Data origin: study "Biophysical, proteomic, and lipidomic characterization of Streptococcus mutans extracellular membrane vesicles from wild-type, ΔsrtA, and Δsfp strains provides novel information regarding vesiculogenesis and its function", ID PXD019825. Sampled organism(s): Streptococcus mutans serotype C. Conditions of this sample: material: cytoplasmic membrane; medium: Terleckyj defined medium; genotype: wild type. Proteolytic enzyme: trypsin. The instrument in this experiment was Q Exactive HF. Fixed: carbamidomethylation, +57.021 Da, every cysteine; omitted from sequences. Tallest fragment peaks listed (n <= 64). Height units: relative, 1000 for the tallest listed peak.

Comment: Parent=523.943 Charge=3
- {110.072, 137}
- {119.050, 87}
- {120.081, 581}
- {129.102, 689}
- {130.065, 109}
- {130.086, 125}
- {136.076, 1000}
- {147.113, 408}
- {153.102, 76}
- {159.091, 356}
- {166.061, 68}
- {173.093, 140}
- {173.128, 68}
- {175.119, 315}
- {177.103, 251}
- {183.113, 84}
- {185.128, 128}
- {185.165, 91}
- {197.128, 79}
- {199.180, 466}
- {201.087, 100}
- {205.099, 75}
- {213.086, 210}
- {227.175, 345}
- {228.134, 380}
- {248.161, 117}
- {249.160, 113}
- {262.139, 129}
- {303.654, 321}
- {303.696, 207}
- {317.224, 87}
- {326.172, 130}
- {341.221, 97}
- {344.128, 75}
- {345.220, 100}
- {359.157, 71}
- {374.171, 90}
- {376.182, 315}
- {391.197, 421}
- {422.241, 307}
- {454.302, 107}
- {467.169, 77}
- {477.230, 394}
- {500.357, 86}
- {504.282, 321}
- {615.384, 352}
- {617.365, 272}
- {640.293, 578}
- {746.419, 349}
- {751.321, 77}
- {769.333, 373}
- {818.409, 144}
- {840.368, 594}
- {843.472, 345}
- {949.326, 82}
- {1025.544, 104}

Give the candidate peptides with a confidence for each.
LILNYLAEYTNDK (prob. 0.99)

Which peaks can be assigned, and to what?
129.102 -> y1-H2O, 130.086 -> y1-NH3, 136.076 -> imm. Y, 147.113 -> y1, 199.180 -> a2, 227.175 -> b2, 262.139 -> y2, 341.221 -> int(ILN), 359.157 -> y3-NH3, 376.182 -> y3, 391.197 -> int(LNY), 454.302 -> b4, 477.230 -> y4, 504.282 -> int(ILNY), 617.365 -> b5, 640.293 -> y5, 751.321 -> y6-H2O, 769.333 -> y6, 840.368 -> y7

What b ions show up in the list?
b2, b4 and b5.

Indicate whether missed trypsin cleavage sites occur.
None.

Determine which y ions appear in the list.
y1, y2, y3, y4, y5, y6 and y7.

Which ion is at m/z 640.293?
Assignment for m/z 640.293: y5, i.e. the last 5 residues (YTNDK), charge 1+.